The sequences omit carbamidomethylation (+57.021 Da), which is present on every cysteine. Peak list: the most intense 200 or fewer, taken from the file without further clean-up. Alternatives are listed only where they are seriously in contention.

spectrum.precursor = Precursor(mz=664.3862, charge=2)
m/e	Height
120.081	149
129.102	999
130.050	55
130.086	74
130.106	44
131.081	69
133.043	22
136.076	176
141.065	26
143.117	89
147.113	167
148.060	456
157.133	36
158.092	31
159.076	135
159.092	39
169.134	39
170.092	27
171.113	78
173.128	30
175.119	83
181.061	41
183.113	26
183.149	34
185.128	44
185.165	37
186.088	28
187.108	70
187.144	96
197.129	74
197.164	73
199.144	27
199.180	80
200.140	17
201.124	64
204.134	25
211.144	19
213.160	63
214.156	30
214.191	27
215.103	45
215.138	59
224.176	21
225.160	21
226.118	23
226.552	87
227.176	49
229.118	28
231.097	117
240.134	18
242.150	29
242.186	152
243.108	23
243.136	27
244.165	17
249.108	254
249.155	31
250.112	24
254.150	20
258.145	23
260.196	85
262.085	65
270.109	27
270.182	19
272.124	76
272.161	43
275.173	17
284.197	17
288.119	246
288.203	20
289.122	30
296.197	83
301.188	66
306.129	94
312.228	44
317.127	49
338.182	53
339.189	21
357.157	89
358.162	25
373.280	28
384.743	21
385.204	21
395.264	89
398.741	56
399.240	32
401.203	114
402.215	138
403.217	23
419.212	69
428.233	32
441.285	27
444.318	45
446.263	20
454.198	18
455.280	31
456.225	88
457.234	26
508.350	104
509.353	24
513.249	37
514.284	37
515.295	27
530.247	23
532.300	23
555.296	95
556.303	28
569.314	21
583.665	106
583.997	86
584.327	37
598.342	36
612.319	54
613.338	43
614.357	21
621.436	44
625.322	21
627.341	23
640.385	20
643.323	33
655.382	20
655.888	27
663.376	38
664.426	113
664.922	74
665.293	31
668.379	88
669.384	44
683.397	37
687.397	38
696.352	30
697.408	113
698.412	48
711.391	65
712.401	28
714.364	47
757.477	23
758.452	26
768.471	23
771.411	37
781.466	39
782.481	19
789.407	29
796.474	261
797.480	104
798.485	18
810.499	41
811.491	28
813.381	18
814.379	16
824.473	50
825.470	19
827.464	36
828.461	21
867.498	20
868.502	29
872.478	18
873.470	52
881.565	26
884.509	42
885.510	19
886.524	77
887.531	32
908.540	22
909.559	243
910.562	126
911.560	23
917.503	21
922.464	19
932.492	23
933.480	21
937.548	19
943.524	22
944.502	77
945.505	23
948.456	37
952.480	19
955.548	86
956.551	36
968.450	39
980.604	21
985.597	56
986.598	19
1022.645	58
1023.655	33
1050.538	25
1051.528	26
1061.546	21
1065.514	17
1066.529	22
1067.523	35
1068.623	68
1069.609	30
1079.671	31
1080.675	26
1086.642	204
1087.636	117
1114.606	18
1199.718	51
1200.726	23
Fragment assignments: y1 +E (148.060); y2 +T (249.108); y3 +G (306.129); y4 +I (419.212); y5 +L (532.300); b2 +IK (242.186); b3 +C (402.215); b5 +PV (598.342); b6 +V (697.408); b7 +V (796.474); b7 2+ (398.741); b8 +L (909.559); b8 2+ (455.280); b9 +I (1022.645); b10 +G (1079.671); y1-H2O (130.050); y2-H2O (231.097); y3-H2O (288.119); y4-H2O (401.203); y5-H2O (514.284); y8-H2O (811.491); y9-H2O (908.540); b2-H2O (224.176); b2-NH3 (225.160); a2 (214.191); a8 (881.565); prec-H2O 2+ (655.382); int IGT-H2O (254.150); int IGT (272.161); int LIG (284.197); int PVV (296.197); int VVL (312.228); int CPV (357.157); int PVVV (395.264); int CPVV (456.225); int PVVVL (508.350); int PVVVLI (621.436); imm C(cam) (133.043); y2 M+1 (250.112); y3-H2O M+1 (289.122); int CPV M+1 (358.162); b7 2+ M+1 (399.240); b3 M+1 (403.217); int PVVVL M+1 (509.353); prec-H2O 2+ M+1 (655.888); b6 M+1 (698.412); b7 M+1 (797.480); b7 M+2 (798.485); b8 M+1 (910.562); b8 M+2 (911.560); b9 M+1 (1023.655); b10 M+1 (1080.675)
Assignment: IKCPVVVLIGTE
Confidence in the match: near certain, 99%
Chemical formula: C60H106N14O17S; Calculated mass: 1326.7581 Da; Protein: Lysophospholipase (Ferpe_0057, H9U9M6); Neutral mass: 1326.758 Da; Specificity: one end was not made by the enzyme; Order not shown by the fragments: I1-K2, P4-V5

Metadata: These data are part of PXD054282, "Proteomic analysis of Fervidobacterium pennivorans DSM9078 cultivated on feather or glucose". Derived from Fervidobacterium pennivorans DSM 9078. Conditions of this sample: strain: DSM 9078; genome: CP003260. Protease for the digest: trypsin. Source instrument: Orbitrap Exploris 480.